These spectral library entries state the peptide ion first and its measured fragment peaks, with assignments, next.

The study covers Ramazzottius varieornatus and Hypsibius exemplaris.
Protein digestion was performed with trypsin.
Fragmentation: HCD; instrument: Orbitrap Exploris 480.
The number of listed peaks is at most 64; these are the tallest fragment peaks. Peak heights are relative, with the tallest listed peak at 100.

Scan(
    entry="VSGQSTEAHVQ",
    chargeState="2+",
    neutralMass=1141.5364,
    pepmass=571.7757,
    peaks={129.0657: (5, "y1-H2O"), 130.0506: (6, "y1-NH3"), 130.0860: 5, 141.0656: 4, 145.0604: (15, "internal SG"), 147.0766: (15, "y1"), 147.1129: 5, 159.1125: (60, "a2"), 162.0873: 11, 169.0608: 14, 169.0971: (5, "b2-H2O"), 186.0872: (24, "internal GQ"), 187.1076: (61, "b2"), 209.1056: 7, 216.1000: (4, "internal QS"), 226.1184: (16, "b3-H2O"), 237.1357: (9, "internal HV"), 246.1449: (11, "y2"), 256.0901: 5, 261.1556: 21, 273.1187: (28, "internal SGQ"), 308.1707: (6, "internal AHV"), 338.1471: (4, "internal EAH"), 342.6742: 4, 360.1485: (5, "internal SGQS"), 368.1748: 5, 372.1895: (9, "b4"), 383.2041: (30, "y3"), 437.2141: (6, "y4-NH3"), 439.1952: (5, "internal TEAH"), 441.2082: (16, "b5-H2O"), 450.2169: (7, "y8^2"), 454.2402: (24, "y4"), 461.2098: 5, 469.7233: (4, "y9-H2O^2"), 470.2122: (8, "y9-NH3^2"), 498.2339: 6, 513.2403: (5, "y10-H2O^2"), 513.7327: (8, "y10-NH3^2"), 526.2241: 20, 538.2651: 10, 557.3661: 6, 583.2822: (19, "y5"), 597.3024: 5, 607.2681: 4, 625.2935: 21, 683.3072: 4, 684.3298: (34, "y6"), 711.3104: 11, 735.3514: 9, 736.3347: 6, 753.3544: (9, "y7-H2O"), 771.3630: (100, "y7"), 798.3415: 13, 810.3706: 15, 882.3969: (14, "y8-NH3"), 895.5004: 5, 897.4042: (17, "b9"), 938.4340: (4, "y9-H2O"), 939.4267: (8, "y9-NH3"), 956.4448: (59, "y9"), 1025.4666: (8, "y10-H2O"), 1026.4536: (12, "y10-NH3"), 1043.4749: (56, "y10")}
)
Posterior probability: 0.99

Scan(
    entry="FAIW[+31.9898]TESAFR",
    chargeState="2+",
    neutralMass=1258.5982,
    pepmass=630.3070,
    peaks={131.1180: 9, 136.0754: 5, 157.1342: 9, 174.0555: 14, 175.1194: (11, "y1"), 191.1181: (57, "a2"), 219.1127: (49, "b2"), 287.1769: 4, 305.1609: (4, "y2-NH3"), 322.1876: (6, "y2"), 332.1596: (10, "internal IW[+31.9898]"), 332.2030: 5, 393.2257: (5, "y3"), 480.2567: (24, "y4"), 499.6260: 4, 521.2574: (5, "y8^2"), 591.3033: 4, 609.2960: (22, "y5"), 710.3467: (77, "y6"), 900.4182: 5, 910.4078: (8, "y7-H2O"), 911.3918: (28, "y7-NH3"), 928.4161: (100, "y7"), 1041.5024: (74, "y8"), 1112.5464: (19, "y9")}
)
Posterior probability: 0.90

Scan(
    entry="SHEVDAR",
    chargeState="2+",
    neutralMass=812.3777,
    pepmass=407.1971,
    peaks={102.0549: (4, "Imm-E"), 110.0711: (24, "Imm-H"), 115.0868: 9, 129.0656: 4, 129.1026: 7, 143.0817: 6, 147.0767: 5, 159.0753: 4, 166.0614: 7, 167.0928: 11, 175.1191: (14, "y1"), 179.0934: 7, 180.0765: 4, 195.0878: 11, 197.1035: (20, "a2"), 197.1245: 5, 207.0881: (9, "b2-H2O"), 208.0718: 23, 209.0157: 3, 225.0982: (89, "b2"), 229.1297: (4, "y2-NH3"), 246.1561: (100, "y2"), 267.1100: (4, "internal HE"), 281.7667: 3, 336.1303: (5, "b3-H2O"), 345.6694: 5, 354.1413: (21, "b3"), 361.1818: (8, "y3"), 363.6786: (33, "y6^2"), 373.2074: 6, 381.9740: 4, 398.1919: (3, "p-H2O^2"), 399.2679: 3, 460.2531: (21, "y4"), 481.2065: (8, "internal HEVD"), 498.8883: 4, 568.2377: (10, "b5"), 571.2846: (9, "y5-H2O"), 589.2952: (82, "y5")}
)
Posterior probability: 0.99

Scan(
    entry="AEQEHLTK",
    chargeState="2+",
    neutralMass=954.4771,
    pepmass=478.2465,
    peaks={101.0710: (35, "Imm-Q"), 102.0552: (28, "Imm-E"), 110.0712: (22, "Imm-H"), 129.1022: (32, "y1-H2O"), 130.0863: (16, "y1-NH3"), 136.0759: 32, 136.9249: 7, 147.1129: (34, "y1"), 155.0814: 21, 171.6165: 7, 173.0920: (100, "a2"), 185.0565: 9, 201.0868: (44, "b2"), 228.4526: 8, 238.1179: 7, 248.1598: (38, "y2"), 251.1501: (14, "internal HL"), 361.2457: (19, "y3"), 369.1998: (27, "y6-H2O^2"), 369.6939: (24, "y6-NH3^2"), 378.1417: 11, 378.2016: (9, "y6^2"), 395.1665: (15, "internal QEH"), 425.2108: 16, 433.7191: (47, "y7-H2O^2"), 442.7246: (17, "y7^2"), 460.7332: 8, 469.2447: (8, "p-H2O^2"), 492.2217: 13, 498.3036: (24, "y4"), 523.2709: 18, 567.2578: 9, 598.4933: 9, 627.3416: (38, "y5"), 708.3398: (9, "b6"), 737.3987: (15, "y6-H2O"), 738.3812: (37, "y6-NH3"), 755.4039: (55, "y6"), 809.3748: (12, "b7"), 884.4530: (20, "y7")}
)
Posterior probability: 0.99